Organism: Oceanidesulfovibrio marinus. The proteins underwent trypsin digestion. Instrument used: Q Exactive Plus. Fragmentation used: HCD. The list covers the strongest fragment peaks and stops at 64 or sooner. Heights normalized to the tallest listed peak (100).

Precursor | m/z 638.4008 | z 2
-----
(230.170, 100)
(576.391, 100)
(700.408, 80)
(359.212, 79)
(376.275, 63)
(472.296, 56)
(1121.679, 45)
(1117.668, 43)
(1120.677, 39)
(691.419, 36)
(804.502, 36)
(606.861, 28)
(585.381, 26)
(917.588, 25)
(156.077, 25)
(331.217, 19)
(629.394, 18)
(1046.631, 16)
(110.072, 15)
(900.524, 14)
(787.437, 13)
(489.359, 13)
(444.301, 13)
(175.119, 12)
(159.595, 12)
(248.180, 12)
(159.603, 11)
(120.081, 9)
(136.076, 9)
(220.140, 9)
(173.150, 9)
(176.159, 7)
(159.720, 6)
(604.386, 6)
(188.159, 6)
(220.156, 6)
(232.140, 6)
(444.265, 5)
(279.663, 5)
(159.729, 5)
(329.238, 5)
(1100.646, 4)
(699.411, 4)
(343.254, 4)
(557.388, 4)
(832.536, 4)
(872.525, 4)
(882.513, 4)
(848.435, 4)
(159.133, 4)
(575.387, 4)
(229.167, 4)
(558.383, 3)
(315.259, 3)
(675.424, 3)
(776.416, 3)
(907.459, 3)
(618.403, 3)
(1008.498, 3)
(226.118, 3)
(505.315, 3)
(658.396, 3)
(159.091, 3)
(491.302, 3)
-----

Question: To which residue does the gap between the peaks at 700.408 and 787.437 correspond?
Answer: Difference 87.029, in line with serine (S) (residue mass 87.032).

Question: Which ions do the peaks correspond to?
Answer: 230.17 [cleaved tag], 576.39 [y3], 700.41 [b4], 359.21 [b1], 376.28 [y1], 472.30 [b2], 691.42 [y4], 804.50 [y5], 585.38 [b3], 917.59 [y6], 331.22 [a1], 629.39 [precursor-H2O(2+)], 900.52 [b6], 787.44 [b5], 489.36 [y2], 444.30 [a2], 557.39 [a3], 872.53 [a6], 882.51 [b6-H2O], 558.38 [y3-H2O]

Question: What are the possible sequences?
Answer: (+229.16)-EIIDSLK(+229.16), probability 0.99

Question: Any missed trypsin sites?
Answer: None were missed.

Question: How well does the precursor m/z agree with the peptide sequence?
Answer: A theoretical m/z of 638.3999 puts the error at +1.5 ppm.